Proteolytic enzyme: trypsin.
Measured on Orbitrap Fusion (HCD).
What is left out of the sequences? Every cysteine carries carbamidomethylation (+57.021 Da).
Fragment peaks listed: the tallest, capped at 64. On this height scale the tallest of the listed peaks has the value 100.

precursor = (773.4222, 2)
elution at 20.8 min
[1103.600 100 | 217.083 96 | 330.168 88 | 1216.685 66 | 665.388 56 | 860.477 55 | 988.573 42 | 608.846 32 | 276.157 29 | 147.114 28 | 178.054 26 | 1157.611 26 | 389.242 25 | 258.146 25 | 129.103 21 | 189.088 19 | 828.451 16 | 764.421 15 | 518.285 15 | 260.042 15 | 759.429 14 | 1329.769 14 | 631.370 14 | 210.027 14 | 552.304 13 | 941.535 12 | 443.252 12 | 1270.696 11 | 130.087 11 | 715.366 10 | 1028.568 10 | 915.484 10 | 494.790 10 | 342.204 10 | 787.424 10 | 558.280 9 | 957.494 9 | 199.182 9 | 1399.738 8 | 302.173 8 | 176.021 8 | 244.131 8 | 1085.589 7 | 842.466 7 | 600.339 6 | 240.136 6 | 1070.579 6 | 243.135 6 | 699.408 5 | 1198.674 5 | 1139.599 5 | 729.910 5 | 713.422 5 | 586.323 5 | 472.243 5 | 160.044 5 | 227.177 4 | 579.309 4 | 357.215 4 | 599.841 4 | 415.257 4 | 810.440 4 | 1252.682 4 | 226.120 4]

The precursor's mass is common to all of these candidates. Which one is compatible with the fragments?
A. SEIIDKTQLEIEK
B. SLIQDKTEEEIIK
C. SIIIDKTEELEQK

Selected: A, SEIIDKTQLEIEK.

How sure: 99%
Identified fragments: 1103.600: y9, 217.083: b2, 330.168: b3, 1216.685: y10, 665.388: y11^2, 860.477: y7, 988.573: y8, 608.846: y10^2, 276.157: y2, 147.114: y1, 1157.611: b10, 389.242: y3, 258.146: y2-H2O, 129.103: y1-H2O, 189.088: a2, 764.421: precursor-H2O^2, 518.285: y4, 759.429: y6, 1329.769: y11, 631.370: y5, 552.304: y9^2, 443.252: b4, 1270.696: b11, 130.087: y1-NH3, 1028.568: b9, 915.484: b8, 494.790: y8^2, 342.204: internal-IID, 787.424: b7, 558.280: b5, 199.182: internal-II-CO, 1399.738: b12, 302.173: a3, 244.131: internal-DK, 1085.589: y9-H2O, 842.466: y7-H2O, 600.339: y10-NH3^2, 243.135: internal-EI, 1198.674: y10-H2O, 1139.599: b10-H2O, 729.910: y12^2, 472.243: internal-TQLE, 227.177: internal-II, 579.309: b10^2, 357.215: internal-IDK, 599.841: y10-H2O^2, 415.257: a4, 1252.682: b11-H2O